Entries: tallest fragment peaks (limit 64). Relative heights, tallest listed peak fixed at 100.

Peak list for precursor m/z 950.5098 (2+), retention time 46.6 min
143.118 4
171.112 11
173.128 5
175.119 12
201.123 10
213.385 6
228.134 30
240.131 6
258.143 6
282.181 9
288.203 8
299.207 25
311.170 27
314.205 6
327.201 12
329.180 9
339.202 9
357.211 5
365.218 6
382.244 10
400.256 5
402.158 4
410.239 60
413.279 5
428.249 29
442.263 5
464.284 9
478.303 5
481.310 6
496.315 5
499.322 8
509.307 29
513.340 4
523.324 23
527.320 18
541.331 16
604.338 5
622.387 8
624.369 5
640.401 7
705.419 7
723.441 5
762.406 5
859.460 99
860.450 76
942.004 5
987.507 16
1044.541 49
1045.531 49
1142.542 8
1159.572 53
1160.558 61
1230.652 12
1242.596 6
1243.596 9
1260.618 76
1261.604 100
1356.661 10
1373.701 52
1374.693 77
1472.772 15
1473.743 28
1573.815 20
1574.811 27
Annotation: 859.460 y8, 1374.693 y13 M+1, 1260.618 y12, 410.239 b5-H2O, 1159.572 y11, 1373.701 y13, 1044.541 y10, 228.134 b3, 428.249 b5, 509.307 b6-H2O, 1574.811 y15 M+1, 311.170 int. SQI-H2O, 299.207 a4, 1573.815 y15, 527.320 b6, 1472.772 y14, 327.201 b4, 175.119 y1, 171.112 b2, 1356.661 y13-NH3, 201.123 int. VT, 329.180 int. SQI, 1243.596 y12-NH3, 622.387 b7-H2O, 1142.542 y11-NH3, 499.322 a6, 288.203 y2, 640.401 b7, 1242.596 y12-H2O, 258.143 int. GVT, 314.205 int. TVL, 400.256 a5, 357.211 int. GVTV, 173.128 int. VT-CO, 604.338 y5, 942.004 p-NH3^2+, 723.441 b8-H2O, 762.406 y7, 143.118 a2
Assignment: VAGVTVLTN(deam)GQPGTTSQIR 95%
PTMs: deamidation on N9
Monoisotopic mass: 1899.0062 Da
Precursor error: -0.6 ppm
Neutral mass: 1899.005 Da

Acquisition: This one is from Maribacter sp. MAR_2009_72. Sample details: strain: MAR_2009_72 (DSM 29384); material: cells; medium: HaHa_100V with 0.3 g/L casamino acids; treatment: galactose; dose: 2 g/L; time: harvest at OD600 0.25. Peptides were produced with trypsin as the protease. Fragment spectra were generated by HCD and measured on Q Exactive HF.